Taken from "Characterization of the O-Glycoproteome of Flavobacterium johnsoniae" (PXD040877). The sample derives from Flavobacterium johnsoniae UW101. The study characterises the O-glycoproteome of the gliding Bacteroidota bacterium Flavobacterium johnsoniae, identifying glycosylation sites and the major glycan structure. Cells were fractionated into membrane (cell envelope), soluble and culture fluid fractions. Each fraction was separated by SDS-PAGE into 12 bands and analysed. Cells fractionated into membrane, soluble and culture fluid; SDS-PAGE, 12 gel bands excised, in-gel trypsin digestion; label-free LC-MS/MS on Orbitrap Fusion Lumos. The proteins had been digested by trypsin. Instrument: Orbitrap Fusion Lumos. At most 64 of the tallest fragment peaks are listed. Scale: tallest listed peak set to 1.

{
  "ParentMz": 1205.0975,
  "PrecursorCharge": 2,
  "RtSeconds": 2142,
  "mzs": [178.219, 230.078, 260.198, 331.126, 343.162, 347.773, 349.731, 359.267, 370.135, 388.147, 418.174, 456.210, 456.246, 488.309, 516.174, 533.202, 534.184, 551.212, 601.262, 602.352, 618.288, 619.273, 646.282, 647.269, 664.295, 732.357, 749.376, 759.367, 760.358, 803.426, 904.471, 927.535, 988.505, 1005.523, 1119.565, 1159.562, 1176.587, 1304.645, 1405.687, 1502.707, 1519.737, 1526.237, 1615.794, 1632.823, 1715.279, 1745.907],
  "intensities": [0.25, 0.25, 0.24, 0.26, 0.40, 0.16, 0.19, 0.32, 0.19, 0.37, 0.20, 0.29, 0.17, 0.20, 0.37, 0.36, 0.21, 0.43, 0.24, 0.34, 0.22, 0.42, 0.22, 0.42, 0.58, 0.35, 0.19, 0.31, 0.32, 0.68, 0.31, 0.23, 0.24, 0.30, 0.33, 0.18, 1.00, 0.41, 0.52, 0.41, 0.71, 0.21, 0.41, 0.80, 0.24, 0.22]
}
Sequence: YGTNDLILNTQGNTTSNNEVLK [0.99]
Modifications: none
Formula: C101H165N29O39
Bond coverage: 15 of 21
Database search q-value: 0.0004
Protein match: Hypothetical lipoprotein (Fjoh_5006, A5F9W8)
Position in protein: 43-64
Termini: one end was not made by the enzyme
Annotation: 260.198 y2, 359.267 y3, 488.309 y4, 602.352 y5, 803.426 y7, 904.471 y8, 1005.523 y9, 1119.565 y10, 1176.587 y11, 1304.645 y12, 1405.687 y13, 1519.737 y14, 1632.823 y15, 1745.907 y16, 551.212 b5, 664.295 b6, 988.505 y9-NH3, 1159.562 y11-NH3, 1502.707 y14-NH3, 1615.794 y15-NH3, 418.174 b4-H2O, 533.202 b5-H2O, 534.184 b5-NH3, 646.282 b6-H2O, 647.269 b6-NH3, 759.367 b7-H2O, 230.078 int ND, 331.126 int TND, 343.162 int NDL, 388.147 int GTND, 456.246 int NDLI